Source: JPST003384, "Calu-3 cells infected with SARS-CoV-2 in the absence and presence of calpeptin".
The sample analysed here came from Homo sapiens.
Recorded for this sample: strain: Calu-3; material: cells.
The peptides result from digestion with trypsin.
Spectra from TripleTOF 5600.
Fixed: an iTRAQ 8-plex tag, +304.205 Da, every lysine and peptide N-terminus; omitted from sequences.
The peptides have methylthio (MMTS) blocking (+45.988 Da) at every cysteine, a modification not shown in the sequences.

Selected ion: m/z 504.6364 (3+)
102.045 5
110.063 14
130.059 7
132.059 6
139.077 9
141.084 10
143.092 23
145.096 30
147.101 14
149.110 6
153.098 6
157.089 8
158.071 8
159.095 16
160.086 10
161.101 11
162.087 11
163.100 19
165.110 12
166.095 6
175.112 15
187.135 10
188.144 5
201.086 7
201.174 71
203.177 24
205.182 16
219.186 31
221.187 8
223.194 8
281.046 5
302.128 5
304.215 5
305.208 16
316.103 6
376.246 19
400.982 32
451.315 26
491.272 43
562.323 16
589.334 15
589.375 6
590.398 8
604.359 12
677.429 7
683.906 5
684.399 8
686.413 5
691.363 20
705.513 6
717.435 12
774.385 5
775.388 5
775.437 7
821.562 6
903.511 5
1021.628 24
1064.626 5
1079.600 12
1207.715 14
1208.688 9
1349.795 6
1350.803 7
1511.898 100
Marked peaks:
304.22 y2++
376.25 b1
451.32 y1
491.27 b2
562.32 b3
590.40 y2-NH3
691.36 b4
774.39 b5-H2O
821.56 y4
1021.63 y6
1511.90 precursor
Peptide matches:
* ADAETLRK, probability 0.99
Molecular formula: C51[13C]14H114N18[15N]2O20 | Theoretical neutral mass: 1510.8929 Da | Mass error: -3.6 ppm | Matched intensity: 30% | Backbone bonds with an ion: 6 of 7 | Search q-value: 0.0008 | Protein match: Annexin A5 (ANXA5, P08758) | Location: 19-26 | Taxon: Homo sapiens